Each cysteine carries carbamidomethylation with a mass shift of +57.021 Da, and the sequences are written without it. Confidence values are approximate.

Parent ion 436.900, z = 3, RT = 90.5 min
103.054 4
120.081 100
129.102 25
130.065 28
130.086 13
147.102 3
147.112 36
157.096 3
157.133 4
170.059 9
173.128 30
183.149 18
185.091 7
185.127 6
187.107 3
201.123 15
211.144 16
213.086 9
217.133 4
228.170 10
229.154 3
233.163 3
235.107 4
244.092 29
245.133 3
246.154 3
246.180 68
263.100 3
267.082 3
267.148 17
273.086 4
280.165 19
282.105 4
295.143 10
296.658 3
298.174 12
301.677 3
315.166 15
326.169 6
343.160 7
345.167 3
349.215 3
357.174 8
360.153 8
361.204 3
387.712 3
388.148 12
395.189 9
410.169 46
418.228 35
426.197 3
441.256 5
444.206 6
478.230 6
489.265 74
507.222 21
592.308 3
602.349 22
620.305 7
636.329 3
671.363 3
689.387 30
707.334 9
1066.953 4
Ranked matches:
- FFDPLSLAGDVK | secure, 99%
From protein: Chlorophyll a-b binding protein, chloroplastic (AXG93_3457s1140, A0A176VZD6)
Protein positions: 210-221
Taxon: Marchantia polymorpha
Observed mass: 1307.678 Da
Stretches of unproven order: none
Fragment annotation:
120.081 immonium F
129.102 y1-H2O
130.086 y1-NH3
147.112 y1
157.133 int. LA-CO
173.128 int. LS-CO
183.149 int. PL-CO
185.091 int. DP-CO
185.127 int. LA
201.123 int. LS
211.144 int. PL
213.086 int. DP
228.170 y2-H2O
229.154 y2-NH3
235.107 int. FD-CO
244.092 int. AGD
245.133 y5++
246.180 y2
263.100 int. FD
267.148 a2
280.165 int. PLS-H2O
295.143 b2
298.174 int. PLS
301.677 y6++
326.169 int. DPL
343.160 int. AGDV
357.174 int. LAGD
360.153 int. FDP
361.204 y3
410.169 b3
418.228 y4
441.256 y9-H2O++
489.265 y5
507.222 b4
592.308 a5
602.349 y6
620.305 b5
671.363 y7-H2O
689.387 y7
707.334 b6

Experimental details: Derived from Marchantia polymorpha. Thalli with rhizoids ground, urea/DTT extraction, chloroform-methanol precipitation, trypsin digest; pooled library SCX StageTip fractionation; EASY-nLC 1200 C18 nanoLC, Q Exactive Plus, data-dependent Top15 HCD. Sample details: run type: fraction series; material: thallus with rhizoids; pooled conditions: Tak-1, Tak-2, Mpfer-1, Mpmri-1; extract: strong cation exchange fractionation; fraction: SCX fraction 8. Enzymatic digestion was performed using trypsin. The instrument was Q Exactive Plus, and the fragmentation method was HCD.